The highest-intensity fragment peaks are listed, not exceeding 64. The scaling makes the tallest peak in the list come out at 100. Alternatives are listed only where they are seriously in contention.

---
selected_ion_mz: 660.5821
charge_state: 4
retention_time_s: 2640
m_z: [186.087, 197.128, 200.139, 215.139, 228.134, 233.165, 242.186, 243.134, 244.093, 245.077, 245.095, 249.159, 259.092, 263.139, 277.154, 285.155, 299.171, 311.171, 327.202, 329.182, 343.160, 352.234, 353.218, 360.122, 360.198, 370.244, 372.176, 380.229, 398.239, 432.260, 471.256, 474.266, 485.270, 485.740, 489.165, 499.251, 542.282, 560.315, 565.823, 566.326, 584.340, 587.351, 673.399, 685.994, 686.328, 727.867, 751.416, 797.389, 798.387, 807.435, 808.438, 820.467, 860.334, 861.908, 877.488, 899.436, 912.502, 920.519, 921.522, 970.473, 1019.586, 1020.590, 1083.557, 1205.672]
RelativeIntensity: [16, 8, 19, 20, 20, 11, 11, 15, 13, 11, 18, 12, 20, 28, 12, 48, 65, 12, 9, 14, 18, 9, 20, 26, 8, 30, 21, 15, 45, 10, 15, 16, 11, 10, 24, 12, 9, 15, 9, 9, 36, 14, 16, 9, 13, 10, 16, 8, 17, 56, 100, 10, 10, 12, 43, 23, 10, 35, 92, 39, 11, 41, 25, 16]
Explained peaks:
m/z 432.260: y3 +WVK
m/z 798.387: y6 +HND
m/z 899.436: y7 +T
m/z 970.473: y8 +A
m/z 485.740: y8(2+)
m/z 1083.557: y9 +I
m/z 542.282: y9(2+)
m/z 727.867: y12(2+) +EEI
m/z 685.994: y17(3+)
m/z 242.186: b2 +LK
m/z 370.244: b3 +Q
m/z 485.270: b4 +D
m/z 584.340: b5 +V
m/z 352.234: b3-H2O
m/z 353.218: b3-NH3
m/z 566.326: b5-H2O
m/z 343.160: int(QDV)
m/z 360.122: int(PM[+15.9949]D)
m/z 372.176: int(EIE)
m/z 471.256: int(KQDV)
m/z 489.165: int(PM[+15.9949]DE)
m/z 686.328: y17(3+) M+1
Call: LKQDVPM[+15.9949]DEIEEIIATHNDWVK
Confidence: good
PTMs: oxidation on M7 | Chemical formula: C116H183N29O39S | Precursor error: +1.7 ppm | Share of listed intensity explained: 28% | Bonds covered: 10 of 21 | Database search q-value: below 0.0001 | Protein match: Aspartate-semialdehyde dehydrogenase (asd, B6EIH6) | Location: 282-303 | Taxon: Aliivibrio salmonicida
Probable second peptide in the scan: IGQVLGYLGLER (2+, m/z 659.38): b3 299.171, b4 398.239, y4 474.266, y5 587.351, y7 807.435, y8 920.519, y9 1019.586

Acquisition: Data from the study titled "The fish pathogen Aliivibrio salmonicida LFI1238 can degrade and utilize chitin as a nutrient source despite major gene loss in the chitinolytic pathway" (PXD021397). The analysed material came from Aliivibrio salmonicida LFI1238. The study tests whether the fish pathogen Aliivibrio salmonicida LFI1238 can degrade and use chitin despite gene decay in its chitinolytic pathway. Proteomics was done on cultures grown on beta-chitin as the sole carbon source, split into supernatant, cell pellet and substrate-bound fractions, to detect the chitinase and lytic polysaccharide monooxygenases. Conditions of this sample: strain: LFI1238; medium: minimal medium with 1% beta-chitin as sole carbon source; time: mid-exponential phase. The protein sample was treated with trypsin for digestion. These are HCD spectra acquired on Q Exactive.